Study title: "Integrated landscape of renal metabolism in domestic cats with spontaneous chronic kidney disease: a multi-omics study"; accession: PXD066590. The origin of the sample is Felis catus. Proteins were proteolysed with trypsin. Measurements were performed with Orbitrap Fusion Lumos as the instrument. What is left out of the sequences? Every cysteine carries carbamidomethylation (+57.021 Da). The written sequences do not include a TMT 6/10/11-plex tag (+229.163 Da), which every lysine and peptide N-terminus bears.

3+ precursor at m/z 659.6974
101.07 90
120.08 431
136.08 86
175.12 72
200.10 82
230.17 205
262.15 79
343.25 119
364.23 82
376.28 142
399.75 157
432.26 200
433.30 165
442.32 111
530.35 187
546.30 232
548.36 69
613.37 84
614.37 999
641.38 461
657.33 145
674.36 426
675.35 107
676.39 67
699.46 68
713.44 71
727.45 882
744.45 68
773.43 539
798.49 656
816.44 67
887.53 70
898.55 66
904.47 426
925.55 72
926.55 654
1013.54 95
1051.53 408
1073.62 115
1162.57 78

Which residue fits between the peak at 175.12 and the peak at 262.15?
Gap 87.03: serine (S), residue mass 87.03.

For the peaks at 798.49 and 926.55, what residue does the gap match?
The two peaks differ by 128.06; this matches glutamine (Q), residue mass 128.06.

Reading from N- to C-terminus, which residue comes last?
Residue: arginine (R).

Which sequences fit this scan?
IVGDLAQFMVQNGLSR
Certainty: 99%
Next best: n/a

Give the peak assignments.
614.37: b4
727.45: b5
798.49: b6
926.55: b7
773.43: y7
120.08: immonium F
674.36: y6
904.47: y8
1051.53: y9
546.30: y5
230.17: whole tag
432.26: y4
657.33: y6-NH3
343.25: b1
1073.62: b8
442.32: b2
101.07: immonium Q
200.10: int. AQ
262.15: y2
1162.57: y10-NH3
175.12: y1
699.46: a5
898.55: a7